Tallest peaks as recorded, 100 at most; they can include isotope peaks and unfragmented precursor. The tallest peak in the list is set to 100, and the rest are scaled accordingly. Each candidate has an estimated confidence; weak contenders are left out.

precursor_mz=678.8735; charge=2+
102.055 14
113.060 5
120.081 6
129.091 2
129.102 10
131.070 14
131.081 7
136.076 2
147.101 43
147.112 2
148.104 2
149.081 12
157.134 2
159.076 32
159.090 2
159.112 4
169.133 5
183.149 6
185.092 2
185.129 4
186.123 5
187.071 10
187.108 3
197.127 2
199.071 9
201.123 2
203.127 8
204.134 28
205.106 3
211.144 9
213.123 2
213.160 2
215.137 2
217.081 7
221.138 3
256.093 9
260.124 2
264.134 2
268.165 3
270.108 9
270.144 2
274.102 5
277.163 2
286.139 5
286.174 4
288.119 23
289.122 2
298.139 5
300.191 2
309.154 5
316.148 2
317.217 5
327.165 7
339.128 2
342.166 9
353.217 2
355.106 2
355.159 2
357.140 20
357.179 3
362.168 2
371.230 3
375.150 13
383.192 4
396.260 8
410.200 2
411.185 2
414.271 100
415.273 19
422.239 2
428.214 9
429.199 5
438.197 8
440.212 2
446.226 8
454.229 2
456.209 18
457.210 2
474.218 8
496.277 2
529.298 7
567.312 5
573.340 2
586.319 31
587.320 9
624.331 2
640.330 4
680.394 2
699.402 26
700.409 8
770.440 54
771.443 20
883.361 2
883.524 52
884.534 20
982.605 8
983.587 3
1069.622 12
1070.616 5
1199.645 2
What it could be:
  TGESVIAIGDPLGK [99%]
Mods: none
Molecular formula: C59H101N15O21
Theoretical neutral mass: 1355.7296 Da
Explained intensity: 75%
Backbone bonds with an ion: 12 of 13
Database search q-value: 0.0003
Protein match: Serine protease (BKP66_02980, A0AAP7TCV4)
Species: Bacillus amyloliquefaciens
Precursor neutral mass: 1355.732 Da
Annotation:
102.055 imm. E
129.102 y(1)-H2O
131.081 a(2)
147.112 y(1)
157.134 internal IA-CO
159.076 b(2)
183.149 internal PL-CO
185.129 internal IA
186.123 y(2)-H2O
187.071 internal GE
187.108 y(2)-NH3
199.071 internal ES-H2O
204.134 y(2)
211.144 internal PL
213.160 internal VI
217.081 internal ES
256.093 internal GES-H2O
260.124 a(3)
268.165 internal PLG
270.108 b(3)-H2O
274.102 internal GES
286.139 internal IGD
288.119 b(3)
289.122 b(3) M+1
298.139 internal ESV-H2O
300.191 y(3)-NH3
316.148 internal ESV
317.217 y(3)
357.140 b(4)-H2O
357.179 internal AIGD
371.230 internal SVIA
375.150 b(4)
383.192 internal IGDP
396.260 y(4)-H2O
414.271 y(4)
415.273 y(4) M+1
446.226 a(5)
456.209 b(5)-H2O
457.210 b(5)-H2O M+1
474.218 b(5)
529.298 y(5)
586.319 y(6)
587.320 y(6) M+1
640.330 b(7)-H2O
699.402 y(7)
700.409 y(7) M+1
770.440 y(8)
771.443 y(8) M+1
883.524 y(9)
884.534 y(9) M+1
1069.622 y(11)

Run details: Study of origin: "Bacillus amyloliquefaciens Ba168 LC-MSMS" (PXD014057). Species: Bacillus amyloliquefaciens. Experimental condition: strain: Ba168 (CGMCC 6462); material: culture supernatant proteins; medium: inorganic nitrogen medium (glucose, ammonium sulfate); time: 72 h; extract: ammonium sulfate precipitate, tryptic digest. The protease here was trypsin. Instrument: Q Exactive.